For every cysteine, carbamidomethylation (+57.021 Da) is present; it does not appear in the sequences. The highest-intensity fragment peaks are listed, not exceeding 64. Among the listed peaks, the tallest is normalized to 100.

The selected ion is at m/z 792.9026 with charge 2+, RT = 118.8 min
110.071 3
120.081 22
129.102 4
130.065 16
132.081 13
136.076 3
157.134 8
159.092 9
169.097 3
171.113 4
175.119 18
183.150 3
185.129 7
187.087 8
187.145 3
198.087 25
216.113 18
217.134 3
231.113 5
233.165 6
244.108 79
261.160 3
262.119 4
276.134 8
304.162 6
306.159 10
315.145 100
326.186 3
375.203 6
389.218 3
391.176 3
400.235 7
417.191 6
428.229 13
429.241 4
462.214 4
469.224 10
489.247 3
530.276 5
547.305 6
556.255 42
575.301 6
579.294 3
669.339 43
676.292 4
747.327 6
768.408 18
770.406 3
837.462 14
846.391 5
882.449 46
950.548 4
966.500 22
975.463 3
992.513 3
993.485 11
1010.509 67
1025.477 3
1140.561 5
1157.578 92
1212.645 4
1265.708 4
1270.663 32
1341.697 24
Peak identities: 175.119 -> y1 +R, 306.159 -> y2 +M, 469.224 -> y3 +Y, 556.255 -> y4 +S, 669.339 -> y5 +I, 768.408 -> y6 +V, 882.449 -> y7 +N, 1010.509 -> y8 +Q, 1157.578 -> y9 +F, 579.294 -> y9^2, 1270.663 -> y10 +L, 1341.697 -> y11 +A, 244.108 -> b2 +GW, 315.145 -> b3 +A, 428.229 -> b4 +L, 575.301 -> b5 +F, 993.485 -> y8-NH3, 1140.561 -> y9-NH3, 216.113 -> a2, 400.235 -> a4, 547.305 -> a5, 157.134 -> internal-AL-CO, 185.129 -> internal-AL, 233.165 -> internal-LF-CO, 261.160 -> internal-LF, 276.134 -> internal-FQ, 389.218 -> internal-LFQ, 489.247 -> internal-FQNV, 120.081 -> F immonium, 136.076 -> Y immonium, 159.092 -> W immonium
Best match: GWALFQNVISYMR, probability 0.99
PTMs: none; Molecular formula: C74H109N19O18S; Precursor error: -0.8 ppm; Bonds covered: 11 of 12; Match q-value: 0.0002; Source protein: Threonine--tRNA ligase (thrS, A0ABX6EMX5); Position in protein: 270-282; Order not shown by the fragments: G1-W2

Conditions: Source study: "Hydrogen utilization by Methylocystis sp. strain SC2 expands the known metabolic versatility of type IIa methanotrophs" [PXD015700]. The sample was prepared from Methylocystis hydrogenophila. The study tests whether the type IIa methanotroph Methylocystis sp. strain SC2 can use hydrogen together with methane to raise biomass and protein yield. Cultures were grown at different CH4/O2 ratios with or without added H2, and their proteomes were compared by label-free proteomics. Conditions of this sample: strain: SC2; material: cells. Proteins were digested with trypsin. Acquisition was done on Q Exactive.